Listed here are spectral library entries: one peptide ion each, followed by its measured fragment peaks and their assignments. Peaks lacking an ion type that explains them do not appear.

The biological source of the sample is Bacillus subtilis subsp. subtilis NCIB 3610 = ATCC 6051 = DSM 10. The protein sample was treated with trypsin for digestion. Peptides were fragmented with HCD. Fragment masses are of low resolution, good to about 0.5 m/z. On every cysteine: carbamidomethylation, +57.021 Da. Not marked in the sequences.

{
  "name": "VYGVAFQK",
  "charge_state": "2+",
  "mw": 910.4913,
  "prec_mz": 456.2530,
  "peaks": [[235.1,829,"a2"],[257.2,99,"y2-H2O"],[258.2,181,"y2-NH3"],[263.1,157,"b2"],[275.2,175,"y2"],[320.2,133,"b3"],[391.2,53,"a4"],[404.1,29,"y3-H2O"],[406.8,33,"y7^2"],[422.2,199,"y3"],[423.2,29,"y3+i"],[475.2,24,"y4-H2O"],[476.3,29,"y4-NH3"],[493.2,259,"y4"],[494.2,40,"y4+i"],[632.3,36,"y6-NH3"],[649.3,999,"y6"],[650.2,238,"y6+i"],[812.3,410,"y7"],[813.4,93,"y7+i"]]
}
Reliability: very high